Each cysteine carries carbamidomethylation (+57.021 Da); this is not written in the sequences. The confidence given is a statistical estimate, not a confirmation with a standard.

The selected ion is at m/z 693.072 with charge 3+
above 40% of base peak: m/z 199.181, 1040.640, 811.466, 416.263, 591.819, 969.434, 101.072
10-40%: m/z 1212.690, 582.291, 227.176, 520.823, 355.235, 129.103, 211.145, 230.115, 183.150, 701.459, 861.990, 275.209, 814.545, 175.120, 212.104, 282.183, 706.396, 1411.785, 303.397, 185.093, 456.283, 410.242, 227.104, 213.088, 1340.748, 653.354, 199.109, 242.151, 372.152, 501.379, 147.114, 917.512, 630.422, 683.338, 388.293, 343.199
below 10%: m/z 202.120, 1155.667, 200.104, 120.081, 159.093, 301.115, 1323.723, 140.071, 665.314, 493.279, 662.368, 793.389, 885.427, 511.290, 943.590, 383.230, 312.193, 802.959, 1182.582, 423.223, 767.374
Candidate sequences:
1. LLQTPLAQGDPELAELIKK (0.99)
Formula: C94H161N23O29
Calculated mass: 2076.1831 Da
Backbone bonds with an ion: 16 of 18
From protein: Serine hydroxymethyltransferase (Shmt, Q9W457)
Observed mass: 2076.194 Da
Order not fixed by the main ion series: P5-L6
Peak assignments:
imm. Q	101.07
y1-H2O	129.10
y1	147.11
internal-PL-CO	183.15
internal-DP-CO	185.09
internal-TP	199.11
a2	199.18
internal-AQ	200.10
internal-QT-CO	202.12
internal-PL	211.15
internal-QT-H2O	212.10
internal-DP	213.09
internal-PE	227.10
b2	227.18
internal-QT	230.12
internal-LQ	242.15
y2	275.21
internal-PLA	282.18
internal-QGD	301.12
internal-TPL	312.19
internal-LQT	343.20
b3	355.24
internal-AQGD	372.15
internal-TPLA	383.23
y3	388.29
internal-PLAQ	410.24
b4	456.28
y4	501.38
y9^2	520.82
internal-PLAQGD	582.29
y5	630.42
internal-PELAEL	653.35
y12-NH3^2	662.37
y6	701.46
y13^2	706.40
y15-NH3^2	802.96
y15^2	811.47
y7	814.55
y16^2	861.99
y17-NH3^2	917.51
y8	943.59
y9	1040.64
y10	1155.67
y11	1212.69
y12-NH3	1323.72
y12	1340.75
y13	1411.79

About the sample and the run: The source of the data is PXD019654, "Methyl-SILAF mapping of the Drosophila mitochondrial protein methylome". The sample was prepared from Drosophila melanogaster. enzyme=trypsin. For these spectra the fragmentation method was HCD.